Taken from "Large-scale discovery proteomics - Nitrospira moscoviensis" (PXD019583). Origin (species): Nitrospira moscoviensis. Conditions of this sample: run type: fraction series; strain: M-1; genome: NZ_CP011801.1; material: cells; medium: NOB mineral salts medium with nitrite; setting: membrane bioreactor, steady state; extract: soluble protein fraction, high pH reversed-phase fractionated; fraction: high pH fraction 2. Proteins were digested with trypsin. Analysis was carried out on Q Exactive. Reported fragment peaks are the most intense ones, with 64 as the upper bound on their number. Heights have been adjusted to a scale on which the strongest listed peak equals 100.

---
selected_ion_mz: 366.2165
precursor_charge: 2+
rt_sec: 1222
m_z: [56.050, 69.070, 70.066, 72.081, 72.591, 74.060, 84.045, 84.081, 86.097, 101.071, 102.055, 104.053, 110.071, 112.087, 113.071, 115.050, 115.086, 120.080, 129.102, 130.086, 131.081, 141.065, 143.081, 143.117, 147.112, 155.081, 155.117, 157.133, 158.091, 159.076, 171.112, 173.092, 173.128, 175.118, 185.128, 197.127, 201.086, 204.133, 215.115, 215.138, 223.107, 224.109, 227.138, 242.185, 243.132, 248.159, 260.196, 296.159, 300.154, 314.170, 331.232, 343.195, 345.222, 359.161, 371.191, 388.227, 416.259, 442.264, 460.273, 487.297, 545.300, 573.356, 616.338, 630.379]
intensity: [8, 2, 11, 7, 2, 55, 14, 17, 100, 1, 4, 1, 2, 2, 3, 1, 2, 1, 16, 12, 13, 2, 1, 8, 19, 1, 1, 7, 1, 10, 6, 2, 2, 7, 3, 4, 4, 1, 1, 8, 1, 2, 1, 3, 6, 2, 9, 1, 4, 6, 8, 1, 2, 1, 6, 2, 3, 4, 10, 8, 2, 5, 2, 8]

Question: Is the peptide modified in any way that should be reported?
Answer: No modifications to list.

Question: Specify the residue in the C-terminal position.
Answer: K (lysine).

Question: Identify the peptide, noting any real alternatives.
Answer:
  TGIEALK (firm)

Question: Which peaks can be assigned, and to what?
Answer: 147.112 is y1, 260.196 is y2, 331.232 is y3, 460.273 is y4, 573.356 is y5, 630.379 is y6, 159.076 is b2, 129.102 is y1-H2O, 130.086 is y1-NH3, 242.185 is y2-H2O, 442.264 is y4-H2O, 141.065 is b2-H2O, 74.060 is a1, 131.081 is a2, 143.117 is internal GI-CO, 157.133 is internal AL-CO, 171.112 is internal GI, 173.092 is internal EA-CO, 185.128 is internal AL, 201.086 is internal EA, 215.138 is internal IE-CO, 243.132 is internal IE, 296.159 is internal IEA-H2O, 300.154 is internal GIE, 314.170 is internal IEA, 371.191 is internal GIEA, 84.045 is imm E-H2O, 84.081 is imm K-NH3, 86.097 is imm L/I, 102.055 is imm E

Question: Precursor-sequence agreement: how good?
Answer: A theoretical m/z of 366.2185 puts the error at -5.5 ppm.

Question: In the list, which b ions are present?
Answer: b2.

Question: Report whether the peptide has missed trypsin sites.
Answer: Count: 0.